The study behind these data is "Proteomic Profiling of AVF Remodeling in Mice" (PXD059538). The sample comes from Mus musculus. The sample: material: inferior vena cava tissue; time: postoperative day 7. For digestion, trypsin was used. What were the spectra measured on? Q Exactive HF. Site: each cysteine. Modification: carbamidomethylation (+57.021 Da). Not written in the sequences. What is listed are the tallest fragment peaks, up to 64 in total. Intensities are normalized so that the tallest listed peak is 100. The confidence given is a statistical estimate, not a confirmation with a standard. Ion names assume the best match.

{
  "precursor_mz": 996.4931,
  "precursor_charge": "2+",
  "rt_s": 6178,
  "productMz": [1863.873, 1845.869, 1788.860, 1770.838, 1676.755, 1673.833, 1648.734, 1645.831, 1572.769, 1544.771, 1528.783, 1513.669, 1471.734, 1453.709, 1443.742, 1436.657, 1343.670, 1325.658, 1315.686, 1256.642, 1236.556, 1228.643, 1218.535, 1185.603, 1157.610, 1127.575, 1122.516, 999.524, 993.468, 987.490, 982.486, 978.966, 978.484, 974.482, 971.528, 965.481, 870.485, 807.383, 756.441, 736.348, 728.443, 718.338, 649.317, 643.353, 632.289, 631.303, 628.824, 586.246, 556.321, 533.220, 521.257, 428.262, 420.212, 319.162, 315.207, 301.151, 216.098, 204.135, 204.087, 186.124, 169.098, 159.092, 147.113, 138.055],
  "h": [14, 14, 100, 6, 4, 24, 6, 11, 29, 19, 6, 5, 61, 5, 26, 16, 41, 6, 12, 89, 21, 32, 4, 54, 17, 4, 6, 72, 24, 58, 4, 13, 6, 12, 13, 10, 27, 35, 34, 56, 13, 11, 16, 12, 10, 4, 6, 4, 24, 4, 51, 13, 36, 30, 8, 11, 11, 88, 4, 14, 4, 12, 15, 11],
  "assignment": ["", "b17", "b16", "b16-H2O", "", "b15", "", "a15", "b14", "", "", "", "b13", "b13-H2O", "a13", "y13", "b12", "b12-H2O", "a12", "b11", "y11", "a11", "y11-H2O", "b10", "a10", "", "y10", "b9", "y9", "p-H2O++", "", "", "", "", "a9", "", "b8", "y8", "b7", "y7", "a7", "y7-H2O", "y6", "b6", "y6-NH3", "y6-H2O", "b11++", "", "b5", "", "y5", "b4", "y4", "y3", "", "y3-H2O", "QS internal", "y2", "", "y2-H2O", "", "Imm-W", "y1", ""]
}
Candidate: RSALQSINEWASQTTDGK
ID confidence: high, 99%
Elemental formula: C83H134N26O31; Bond coverage: 14 of 17; Organism: Mus musculus; Measured neutral mass: 1990.972 Da; Order taken from the database: R1-L4